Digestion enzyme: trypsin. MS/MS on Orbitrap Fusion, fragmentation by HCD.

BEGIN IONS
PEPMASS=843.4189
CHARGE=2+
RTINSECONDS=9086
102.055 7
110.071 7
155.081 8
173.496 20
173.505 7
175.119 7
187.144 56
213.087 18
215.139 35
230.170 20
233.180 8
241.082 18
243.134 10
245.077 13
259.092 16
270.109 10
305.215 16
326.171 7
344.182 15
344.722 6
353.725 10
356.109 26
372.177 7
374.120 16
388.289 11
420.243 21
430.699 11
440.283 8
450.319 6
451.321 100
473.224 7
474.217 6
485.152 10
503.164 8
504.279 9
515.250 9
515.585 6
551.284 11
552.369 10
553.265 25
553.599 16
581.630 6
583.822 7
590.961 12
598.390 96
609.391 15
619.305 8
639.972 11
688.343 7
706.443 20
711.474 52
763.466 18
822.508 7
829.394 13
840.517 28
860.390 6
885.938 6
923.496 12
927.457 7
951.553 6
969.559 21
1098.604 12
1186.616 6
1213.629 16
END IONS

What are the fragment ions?
451.321 [y1 +K[+304.2071]] | 598.390 [y2 +F] | 711.474 [y3 +L] | 840.517 [y4 +E] | 969.559 [y5 +E] | 1098.604 [y6 +E] | 1213.629 [y7 +D] | 215.139 [b2 +TL] | 344.182 [b3 +E] | 473.224 [b4 +E] | 822.508 [y4-H2O] | 951.553 [y5-H2O] | 326.171 [b3-H2O] | 187.144 [a2] | 241.082 [int EE-H2O] | 243.134 [int LE] | 245.077 [int ED] | 259.092 [int EE] | 356.109 [int EED-H2O] | 372.177 [int LEE] | 374.120 [int EED] | 503.164 [int EEDE] | 102.055 [immonium E] | 305.215 [cleaved tag]

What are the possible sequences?
TLEEDEEELFK[+304.2071] 0.90

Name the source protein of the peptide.
Ran-specific GTPase-activating protein (Ranbp1, P34022), residues 40 to 50.